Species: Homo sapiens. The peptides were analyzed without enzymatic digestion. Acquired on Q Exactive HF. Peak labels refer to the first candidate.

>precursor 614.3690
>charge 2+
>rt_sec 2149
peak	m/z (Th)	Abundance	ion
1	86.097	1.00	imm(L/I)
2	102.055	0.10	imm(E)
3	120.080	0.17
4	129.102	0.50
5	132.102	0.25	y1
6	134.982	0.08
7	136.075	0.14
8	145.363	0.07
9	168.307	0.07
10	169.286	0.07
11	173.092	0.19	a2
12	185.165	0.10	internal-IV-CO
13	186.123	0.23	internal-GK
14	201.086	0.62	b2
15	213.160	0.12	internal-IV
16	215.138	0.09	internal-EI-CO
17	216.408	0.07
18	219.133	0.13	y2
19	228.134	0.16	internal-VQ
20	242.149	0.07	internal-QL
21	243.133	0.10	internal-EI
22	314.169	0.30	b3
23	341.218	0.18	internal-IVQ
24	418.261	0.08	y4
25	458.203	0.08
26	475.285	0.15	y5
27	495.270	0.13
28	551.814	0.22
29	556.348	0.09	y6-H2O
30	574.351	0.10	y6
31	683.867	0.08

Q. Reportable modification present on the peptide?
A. No reportable modification.

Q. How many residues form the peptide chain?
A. Its length is 12 residues.

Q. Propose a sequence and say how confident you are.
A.
- AEIVQLVGKASL (0.99)

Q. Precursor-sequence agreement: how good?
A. Theoretical m/z 614.3690; mass error 0.0 ppm.

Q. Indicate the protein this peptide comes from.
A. V-type proton ATPase catalytic subunit A (ATP6V1A, P38606), residues 490 to 501.